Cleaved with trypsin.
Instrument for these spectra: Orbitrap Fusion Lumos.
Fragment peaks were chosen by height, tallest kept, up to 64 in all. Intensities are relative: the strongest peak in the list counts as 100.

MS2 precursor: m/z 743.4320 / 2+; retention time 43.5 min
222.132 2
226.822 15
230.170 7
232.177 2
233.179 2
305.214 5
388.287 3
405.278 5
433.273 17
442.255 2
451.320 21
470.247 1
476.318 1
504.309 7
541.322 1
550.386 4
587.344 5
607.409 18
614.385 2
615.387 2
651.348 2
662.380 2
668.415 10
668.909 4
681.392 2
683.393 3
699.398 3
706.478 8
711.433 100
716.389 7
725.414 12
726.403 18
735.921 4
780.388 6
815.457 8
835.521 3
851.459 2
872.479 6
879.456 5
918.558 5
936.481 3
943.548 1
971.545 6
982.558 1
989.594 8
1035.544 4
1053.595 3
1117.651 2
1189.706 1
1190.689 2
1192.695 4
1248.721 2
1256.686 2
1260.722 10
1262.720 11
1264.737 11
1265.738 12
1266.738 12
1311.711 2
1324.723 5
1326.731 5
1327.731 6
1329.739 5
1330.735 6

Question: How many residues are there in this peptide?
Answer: Length: 8 residues.

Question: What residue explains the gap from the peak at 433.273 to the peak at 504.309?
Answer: The residue mass of alanine (A) is 71.037, which matches the gap of 71.036.

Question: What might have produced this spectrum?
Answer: [TMTpro]-QAM[Oxidation]EVGVK[TMTpro], 0.99

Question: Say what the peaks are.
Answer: 711.433 p-CH4SO 2+ | 451.320 y1 | 607.409 y3 | 433.273 b1 | 815.457 b5-CH4SO | 706.478 y4 | 989.594 y7-CH4SO | 504.309 b2 | 716.389 b4-CH4SO | 971.545 b7-CH4SO | 780.388 b4 | 872.479 b6-CH4SO | 305.214 intact tag | 918.558 y6-CH4SO | 405.278 a1 | 879.456 b5 | 587.344 b3-CH4SO | 1035.544 b7 | 550.386 y2 | 1053.595 y7 | 835.521 y5 | 936.481 b6 | 651.348 b3 | 851.459 a5 | 476.318 a2 | 982.558 y6

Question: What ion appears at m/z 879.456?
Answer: It is b5 at m/z 879.456: the first 5 residues (QAMEV), charge 1+.

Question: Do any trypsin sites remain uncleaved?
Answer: Zero missed sites.

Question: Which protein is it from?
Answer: Aconitate hydratase A (leuC, Q6MJJ3), residues 379 to 386.

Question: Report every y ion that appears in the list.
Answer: y1, y2, y3, y4, y5, y6 and y7.